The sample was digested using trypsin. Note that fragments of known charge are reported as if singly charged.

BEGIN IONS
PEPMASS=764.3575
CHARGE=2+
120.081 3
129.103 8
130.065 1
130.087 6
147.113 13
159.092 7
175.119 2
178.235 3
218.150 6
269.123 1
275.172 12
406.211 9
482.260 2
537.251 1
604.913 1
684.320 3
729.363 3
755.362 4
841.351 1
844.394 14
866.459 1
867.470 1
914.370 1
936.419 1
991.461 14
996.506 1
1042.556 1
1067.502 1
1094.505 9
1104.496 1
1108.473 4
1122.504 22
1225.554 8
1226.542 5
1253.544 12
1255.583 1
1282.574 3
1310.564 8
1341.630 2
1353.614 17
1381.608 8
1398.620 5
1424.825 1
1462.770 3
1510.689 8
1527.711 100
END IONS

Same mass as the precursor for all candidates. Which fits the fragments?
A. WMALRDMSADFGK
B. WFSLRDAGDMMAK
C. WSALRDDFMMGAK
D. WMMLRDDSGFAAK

It is C, WSALRDDFMMGAK. Matched b and y ions: 4 for A, 5 for B, 15 for C and 5 for D.

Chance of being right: 99%
What each peak is: [(120.081, "Imm-F"), (129.103, "y1-H2O"), (130.087, "y1-NH3"), (147.113, "y1"), (159.092, "Imm-W"), (218.150, "y2"), (275.172, "y3"), (406.211, "y4"), (537.251, "y5"), (684.320, "y6"), (729.363, "b6"), (844.394, "b7"), (914.370, "y8"), (991.461, "b8"), (1094.505, "a9"), (1104.496, "b9-H2O"), (1122.504, "b9"), (1225.554, "a10"), (1253.544, "b10"), (1282.574, "a11"), (1310.564, "b11"), (1341.630, "y12"), (1353.614, "a12"), (1381.608, "b12"), (1527.711, "prec")]